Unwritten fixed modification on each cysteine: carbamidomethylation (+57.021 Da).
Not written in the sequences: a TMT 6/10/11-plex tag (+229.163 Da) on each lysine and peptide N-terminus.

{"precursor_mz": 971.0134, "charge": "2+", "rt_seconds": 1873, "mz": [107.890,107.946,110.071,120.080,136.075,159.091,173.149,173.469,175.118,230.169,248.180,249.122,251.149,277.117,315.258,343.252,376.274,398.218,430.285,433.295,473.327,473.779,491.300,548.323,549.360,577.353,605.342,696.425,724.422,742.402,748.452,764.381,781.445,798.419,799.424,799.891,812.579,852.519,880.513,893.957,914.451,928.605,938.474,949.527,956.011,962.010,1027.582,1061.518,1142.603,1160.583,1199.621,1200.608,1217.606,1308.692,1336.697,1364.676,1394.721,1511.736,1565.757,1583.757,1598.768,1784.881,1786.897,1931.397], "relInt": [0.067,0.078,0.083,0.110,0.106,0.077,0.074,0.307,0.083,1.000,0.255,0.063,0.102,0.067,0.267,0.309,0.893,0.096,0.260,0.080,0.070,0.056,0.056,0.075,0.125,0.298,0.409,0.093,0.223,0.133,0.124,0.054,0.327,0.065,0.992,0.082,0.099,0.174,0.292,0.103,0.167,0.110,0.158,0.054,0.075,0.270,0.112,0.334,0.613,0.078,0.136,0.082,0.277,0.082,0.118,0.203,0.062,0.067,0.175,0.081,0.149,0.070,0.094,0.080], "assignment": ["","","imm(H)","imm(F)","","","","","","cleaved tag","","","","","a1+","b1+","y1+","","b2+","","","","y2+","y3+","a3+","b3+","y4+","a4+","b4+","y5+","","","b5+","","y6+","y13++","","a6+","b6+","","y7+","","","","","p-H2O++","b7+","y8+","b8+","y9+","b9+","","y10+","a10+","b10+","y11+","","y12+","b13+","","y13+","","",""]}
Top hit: ISFFGVFDGHGGDK 0.99
Molecular formula: C85[13C]8H135N19[15N]2O24
Calculated mass: 1940.0198 Da
Backbone bonds with an ion: 13 of 13
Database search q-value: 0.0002
Taxon: Chaetomium thermophilum

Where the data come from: Biological source: Thermochaetoides thermophila. Conditions of this sample: strain: CGMCC 3.17990; material: mycelium; medium: CCM medium; time: 3 days growth; temperature: 30, 50 and 55 °C mixed in one TMT set; fraction: 14. Cleaved with trypsin. Fragment spectra were generated by HCD and measured on Q Exactive Plus.